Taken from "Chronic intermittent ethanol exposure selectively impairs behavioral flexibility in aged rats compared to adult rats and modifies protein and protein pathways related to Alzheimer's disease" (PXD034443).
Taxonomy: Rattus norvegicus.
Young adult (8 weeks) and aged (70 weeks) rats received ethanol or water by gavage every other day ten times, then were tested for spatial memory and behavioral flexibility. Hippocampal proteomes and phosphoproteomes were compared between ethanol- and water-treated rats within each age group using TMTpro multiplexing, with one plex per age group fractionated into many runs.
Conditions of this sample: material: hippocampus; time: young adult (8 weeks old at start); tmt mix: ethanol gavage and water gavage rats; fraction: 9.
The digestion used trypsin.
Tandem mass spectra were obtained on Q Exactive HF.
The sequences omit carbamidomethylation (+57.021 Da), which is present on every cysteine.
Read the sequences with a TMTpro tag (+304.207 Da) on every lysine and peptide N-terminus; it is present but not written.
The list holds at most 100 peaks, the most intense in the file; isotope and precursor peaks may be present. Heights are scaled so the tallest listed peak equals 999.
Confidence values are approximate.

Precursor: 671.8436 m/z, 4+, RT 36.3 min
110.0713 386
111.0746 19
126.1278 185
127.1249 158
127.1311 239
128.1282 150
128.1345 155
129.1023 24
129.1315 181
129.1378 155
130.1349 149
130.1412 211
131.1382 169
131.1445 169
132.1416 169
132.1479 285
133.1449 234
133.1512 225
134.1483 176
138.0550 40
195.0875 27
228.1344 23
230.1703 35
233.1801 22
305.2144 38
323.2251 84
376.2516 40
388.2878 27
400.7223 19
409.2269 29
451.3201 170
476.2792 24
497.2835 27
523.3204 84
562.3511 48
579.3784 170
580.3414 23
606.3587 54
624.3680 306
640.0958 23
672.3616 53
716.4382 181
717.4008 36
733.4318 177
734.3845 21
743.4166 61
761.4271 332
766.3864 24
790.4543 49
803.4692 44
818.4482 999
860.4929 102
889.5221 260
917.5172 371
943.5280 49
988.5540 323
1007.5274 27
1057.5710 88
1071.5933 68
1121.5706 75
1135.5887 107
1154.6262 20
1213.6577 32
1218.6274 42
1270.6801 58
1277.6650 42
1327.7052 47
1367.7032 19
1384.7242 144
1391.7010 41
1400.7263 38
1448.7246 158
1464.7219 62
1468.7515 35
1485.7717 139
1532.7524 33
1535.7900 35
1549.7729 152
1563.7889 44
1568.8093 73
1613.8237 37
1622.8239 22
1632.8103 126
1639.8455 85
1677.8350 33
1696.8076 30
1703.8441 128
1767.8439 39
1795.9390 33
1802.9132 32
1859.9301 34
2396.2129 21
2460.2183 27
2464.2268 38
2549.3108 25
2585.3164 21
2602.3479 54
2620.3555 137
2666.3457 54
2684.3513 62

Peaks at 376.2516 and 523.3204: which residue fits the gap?
Observed 147.0688, residue mass 147.0684, matched to phenylalanine (F).

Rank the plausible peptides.
AFTHGVAM(ox)TGGGGVNM(ox)GSHQK
Probability correct: 99%

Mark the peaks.
451.3201 = y1+, 579.3784 = y2+, 716.4382 = y3+, 803.4692 = y4+, 860.4929 = y5+, 1007.5274 = y6+, 1121.5706 = y7+, 1277.6650 = y9+, 1391.7010 = y11+, 1448.7246 = y12+, 1549.7729 = y13+, 1696.8076 = y14+, 1767.8439 = y15+, 376.2516 = b1+, 523.3204 = b2+, 624.3680 = b3+, 761.4271 = b4+, 818.4482 = b5+, 917.5172 = b6+, 988.5540 = b7+, 1135.5887 = b8+, 1464.7219 = b13+, 1563.7889 = b14+, 1677.8350 = b15+, 562.3511 = y2-NH3+, 943.5280 = y6-CH4SO+, 1057.5710 = y7-CH4SO+, 1213.6577 = y9-CH4SO+, 1270.6801 = y10-CH4SO+, 1327.7052 = y11-CH4SO+, 1384.7242 = y12-CH4SO+, 1485.7717 = y13-CH4SO+, 1532.7524 = y13-NH3+, 766.3864 = y13-H2O++, 1632.8103 = y14-CH4SO+, 1703.8441 = y15-CH4SO+, 1802.9132 = y16-CH4SO+, 1859.9301 = y17-CH4SO+, 606.3587 = b3-H2O+, 743.4166 = b4-H2O+, 400.7223 = b5-H2O++, 1071.5933 = b8-CH4SO+, 1218.6274 = b9-H2O+, 1400.7263 = b13-CH4SO+, 733.4318 = a4+, 790.4543 = a5+, 889.5221 = a6+, 1535.7900 = a14+, 2684.3513 = parent+, 195.0875 = internal-HG, 228.1344 = internal-GVA, 110.0713 = immonium H, 305.2144 = tag ion, 126.1278 = tag reporter, 127.1249 = tag reporter, 127.1311 = tag reporter, 128.1282 = tag reporter, 128.1345 = tag reporter, 129.1315 = tag reporter, 129.1378 = tag reporter, 130.1349 = tag reporter, 130.1412 = tag reporter, 131.1382 = tag reporter, 131.1445 = tag reporter, 132.1416 = tag reporter, 132.1479 = tag reporter, 133.1449 = tag reporter, 133.1512 = tag reporter, 134.1483 = tag reporter, 111.0746 = immonium H isotope

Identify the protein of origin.
Gamma-adducin (Add3, Q62847), residues 343 to 363.

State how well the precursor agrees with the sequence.
m/z calculated: 671.8437. Resulting error: -0.1 ppm.